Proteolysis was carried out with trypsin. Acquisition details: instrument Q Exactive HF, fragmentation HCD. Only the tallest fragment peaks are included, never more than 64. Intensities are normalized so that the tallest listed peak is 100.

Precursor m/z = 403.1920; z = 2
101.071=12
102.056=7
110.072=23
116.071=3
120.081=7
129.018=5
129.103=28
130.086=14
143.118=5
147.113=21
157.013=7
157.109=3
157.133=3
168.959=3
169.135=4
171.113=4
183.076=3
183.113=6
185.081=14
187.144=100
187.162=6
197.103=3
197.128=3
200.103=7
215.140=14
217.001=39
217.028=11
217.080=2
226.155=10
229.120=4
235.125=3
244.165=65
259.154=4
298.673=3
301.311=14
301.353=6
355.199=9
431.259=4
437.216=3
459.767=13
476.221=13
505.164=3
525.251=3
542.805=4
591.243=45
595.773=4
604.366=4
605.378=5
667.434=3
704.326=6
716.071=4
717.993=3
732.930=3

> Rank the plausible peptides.
TLDCEPK (99%)

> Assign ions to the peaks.
147.113,y1
244.165,y2
476.221,y4
591.243,y5
704.326,y6
215.140,b2
129.103,y1-H2O
130.086,y1-NH3
226.155,y2-H2O
355.199,y3-H2O
197.128,b2-H2O
187.144,a2
229.120,int LD
102.056,Imm-E